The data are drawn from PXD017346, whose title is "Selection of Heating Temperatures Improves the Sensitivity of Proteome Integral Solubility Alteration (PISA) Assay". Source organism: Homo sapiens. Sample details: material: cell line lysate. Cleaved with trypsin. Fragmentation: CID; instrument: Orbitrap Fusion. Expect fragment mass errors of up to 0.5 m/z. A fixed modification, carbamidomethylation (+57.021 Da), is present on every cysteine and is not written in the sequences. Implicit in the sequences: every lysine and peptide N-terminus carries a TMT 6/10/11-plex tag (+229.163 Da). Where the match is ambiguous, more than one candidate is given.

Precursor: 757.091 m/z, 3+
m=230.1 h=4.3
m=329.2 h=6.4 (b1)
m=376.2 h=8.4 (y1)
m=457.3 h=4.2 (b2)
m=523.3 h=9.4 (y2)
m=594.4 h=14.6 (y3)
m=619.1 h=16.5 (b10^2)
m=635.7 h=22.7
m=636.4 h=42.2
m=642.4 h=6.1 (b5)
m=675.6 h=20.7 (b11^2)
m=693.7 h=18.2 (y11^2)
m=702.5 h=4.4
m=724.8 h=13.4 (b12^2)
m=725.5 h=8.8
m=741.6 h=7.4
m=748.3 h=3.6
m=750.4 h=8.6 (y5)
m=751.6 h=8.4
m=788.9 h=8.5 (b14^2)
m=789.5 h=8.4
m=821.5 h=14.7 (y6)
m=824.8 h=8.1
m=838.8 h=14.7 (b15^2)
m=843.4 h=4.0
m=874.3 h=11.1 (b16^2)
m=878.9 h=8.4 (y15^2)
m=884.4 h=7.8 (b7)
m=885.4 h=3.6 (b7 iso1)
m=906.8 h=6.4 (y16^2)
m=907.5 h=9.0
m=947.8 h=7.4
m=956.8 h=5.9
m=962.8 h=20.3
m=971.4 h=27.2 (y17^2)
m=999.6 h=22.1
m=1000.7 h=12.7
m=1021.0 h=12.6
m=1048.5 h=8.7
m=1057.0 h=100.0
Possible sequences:
1. VQGGALEDSQLVAGVAFK + a sodium ion in place of a proton (+21.982 Da) (site open) 0.90
Protein match: T-complex protein 1 subunit eta (CCT7, Q99832); Species: Homo sapiens